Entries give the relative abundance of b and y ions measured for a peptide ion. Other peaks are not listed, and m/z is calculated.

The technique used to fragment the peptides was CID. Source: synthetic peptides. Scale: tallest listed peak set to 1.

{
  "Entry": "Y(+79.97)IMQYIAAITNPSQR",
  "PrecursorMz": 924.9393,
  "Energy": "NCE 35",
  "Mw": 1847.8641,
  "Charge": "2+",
  "peaks": [[357.121, 0.030, "b_2"], [390.210, 0.040, "y_3"], [487.262, 0.480, "y_4"], [488.161, 0.070, "b_3"], [601.305, 0.290, "y_5"], [616.220, 0.040, "b_4"], [702.353, 1.000, "y_6"], [746.882, 0.050, "y_13^2"], [779.283, 0.180, "b_5"], [815.437, 0.450, "y_7"], [886.474, 0.300, "y_8"], [892.367, 0.340, "b_6"], [957.511, 0.450, "y_9"], [963.405, 0.180, "b_7"], [1034.442, 0.370, "b_8"], [1070.595, 0.290, "y_10"], [1147.526, 0.840, "b_9"], [1233.659, 0.100, "y_11"], [1248.573, 0.190, "b_10"], [1361.717, 0.040, "y_12"], [1362.616, 0.220, "b_11"], [1459.669, 0.020, "b_12"], [1674.760, 0.030, "b_14"]]
}

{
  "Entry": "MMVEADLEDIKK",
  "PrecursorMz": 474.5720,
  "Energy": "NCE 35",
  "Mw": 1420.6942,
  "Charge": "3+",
  "peaks": [[263.088, 0.070, "b_2"], [362.157, 0.010, "b_3"], [373.226, 0.060, "y_6^2"], [466.258, 0.030, "y_8^2"], [503.319, 0.010, "y_4"], [530.780, 0.090, "y_9^2"], [580.314, 1.000, "y_10^2"], [632.361, 0.010, "y_5"], [645.834, 0.550, "y_11^2"], [677.263, 0.020, "b_6"], [931.509, 0.020, "y_8"]]
}

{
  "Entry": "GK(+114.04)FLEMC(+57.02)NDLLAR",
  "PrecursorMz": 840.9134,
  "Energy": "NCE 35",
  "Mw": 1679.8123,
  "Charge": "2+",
  "peaks": [[246.156, 0.060, "y_2"], [300.167, 0.120, "b_2"], [359.240, 0.120, "y_3"], [410.705, 0.020, "b_6^2"], [431.216, 0.010, "y_7^2"], [447.235, 0.230, "b_3"], [472.324, 0.230, "y_4"], [560.319, 0.280, "b_4"], [561.258, 0.060, "y_9^2"], [587.351, 0.110, "y_5"], [605.255, 0.020, "b_9^2"], [661.797, 0.030, "b_10^2"], [689.362, 0.360, "b_5"], [691.334, 0.050, "y_11^2"], [701.394, 0.220, "y_6"], [812.403, 0.140, "y_12^2"], [820.402, 0.280, "b_6"], [861.425, 0.630, "y_7"], [980.433, 0.110, "b_7"], [992.465, 1.000, "y_8"], [1094.476, 0.060, "b_8"], [1121.508, 0.910, "y_9"], [1209.503, 0.150, "b_9"], [1234.592, 0.570, "y_10"], [1322.587, 0.120, "b_10"], [1381.660, 0.660, "y_11"], [1435.671, 0.160, "b_11"], [1506.708, 0.120, "b_12"]]
}

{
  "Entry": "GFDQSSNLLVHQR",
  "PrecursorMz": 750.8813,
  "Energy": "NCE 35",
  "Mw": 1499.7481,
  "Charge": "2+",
  "peaks": [[303.178, 0.200, "y_2"], [320.124, 0.050, "b_3"], [440.236, 1.000, "y_3"], [448.183, 0.030, "b_4"], [483.778, 0.010, "y_8^2"], [527.294, 0.050, "y_9^2"], [535.215, 0.050, "b_5"], [539.305, 0.720, "y_4"], [591.323, 0.220, "y_10^2"], [622.247, 0.030, "b_6"], [648.836, 0.350, "y_11^2"], [652.389, 0.470, "y_5"], [663.826, 0.010, "b_12^2"], [722.371, 0.050, "y_12^2"], [736.290, 0.050, "b_7"], [765.473, 0.170, "y_6"], [849.374, 0.100, "b_8"], [879.516, 0.190, "y_7"], [962.458, 0.140, "b_9"], [966.548, 0.280, "y_8"], [1053.580, 0.290, "y_9"], [1061.526, 0.220, "b_10"], [1181.639, 0.050, "y_10"], [1198.585, 0.260, "b_11"], [1296.666, 0.020, "y_11"], [1326.644, 0.110, "b_12"]]
}

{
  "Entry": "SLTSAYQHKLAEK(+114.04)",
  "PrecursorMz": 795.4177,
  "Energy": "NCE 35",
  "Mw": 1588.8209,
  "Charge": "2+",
  "peaks": [[261.156, 0.380, "y_1"], [302.171, 0.050, "b_3"], [389.203, 0.050, "b_4"], [390.198, 0.260, "y_2"], [444.714, 0.080, "b_8^2"], [460.240, 0.190, "b_5"], [461.235, 0.270, "y_3"], [484.270, 0.080, "y_7^2"], [565.801, 0.090, "y_8^2"], [574.320, 0.240, "y_4"], [600.822, 0.030, "b_11^2"], [601.320, 0.110, "y_9^2"], [623.304, 0.090, "b_6"], [644.836, 0.370, "y_10^2"], [665.344, 0.220, "b_12^2"], [695.360, 1.000, "y_11^2"], [702.414, 0.630, "y_5"], [751.362, 0.230, "b_7"], [751.902, 0.110, "y_12^2"], [839.473, 0.610, "y_6"], [888.421, 0.300, "b_8"], [967.532, 0.220, "y_7"], [1016.516, 0.420, "b_9"], [1129.600, 0.510, "b_10"], [1130.595, 0.550, "y_8"], [1200.637, 0.660, "b_11"], [1201.632, 0.360, "y_9"], [1288.664, 0.080, "y_10"], [1329.680, 0.530, "b_12"], [1389.712, 0.050, "y_11"]]
}

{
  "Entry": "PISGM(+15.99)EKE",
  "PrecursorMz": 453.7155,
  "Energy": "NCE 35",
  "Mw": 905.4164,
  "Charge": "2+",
  "peaks": [[148.060, 0.143, "y_1"], [211.144, 0.308, "b_2"], [276.155, 0.088, "y_2"], [298.176, 0.066, "b_3"], [305.131, 0.011, "y_5^2"], [348.647, 0.165, "y_6^2"], [380.189, 0.198, "b_7^2"], [405.198, 0.099, "y_3"], [502.233, 0.055, "b_5"], [552.233, 0.044, "y_4"], [609.255, 0.077, "y_5"], [631.276, 0.220, "b_6"], [696.287, 1.000, "y_6"], [759.371, 0.220, "b_7"]]
}